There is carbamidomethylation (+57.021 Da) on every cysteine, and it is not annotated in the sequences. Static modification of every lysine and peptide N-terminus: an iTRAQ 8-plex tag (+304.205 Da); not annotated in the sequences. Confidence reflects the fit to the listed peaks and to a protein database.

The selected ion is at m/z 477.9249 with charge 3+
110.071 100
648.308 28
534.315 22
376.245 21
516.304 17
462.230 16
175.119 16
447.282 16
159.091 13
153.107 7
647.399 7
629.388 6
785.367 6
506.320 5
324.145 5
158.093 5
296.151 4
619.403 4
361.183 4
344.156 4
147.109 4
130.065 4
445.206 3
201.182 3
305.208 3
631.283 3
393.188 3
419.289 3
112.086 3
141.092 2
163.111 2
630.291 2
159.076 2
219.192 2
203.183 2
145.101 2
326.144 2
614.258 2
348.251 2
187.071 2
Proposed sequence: AASLHWTGER (0.99)
PTMs: only the fixed ones | Calculated monoisotopic mass: 1430.7573 Da | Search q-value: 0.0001 | Source protein: Succinate dehydrogenase [ubiquinone] cytochrome b small subunit (SDHD, A0A8C2PC66) | Organism: Capra hircus | Measured neutral mass: 1430.753 Da | Order taken from the database: G8-E9
Peaks accounted for:
110.071 → imm H
112.086 → imm R-NH3
158.093 → y1-NH3
159.076 → AS internal
159.091 → imm W
175.119 → y1
187.071 → GE internal
296.151 → HW-CO internal
324.145 → HW internal
344.156 → y3-NH3
348.251 → a1
361.183 → y3
376.245 → b1
393.188 → y6++
419.289 → a2
445.206 → y4-NH3
447.282 → b2
462.230 → y4
506.320 → a3
516.304 → b3-H2O
534.315 → b3
619.403 → a4
629.388 → b4-H2O
630.291 → y5-H2O
631.283 → y5-NH3
647.399 → b4
648.308 → y5
785.367 → y6

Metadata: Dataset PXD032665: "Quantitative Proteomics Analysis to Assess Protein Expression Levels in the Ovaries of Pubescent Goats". Source species: Capra hircus. Experimental condition: strain: Anhui white goat; material: ovary; itraq mix: prepubertal and pubertal ovaries. Proteins were digested with trypsin. MS/MS acquired on Q Exactive HF.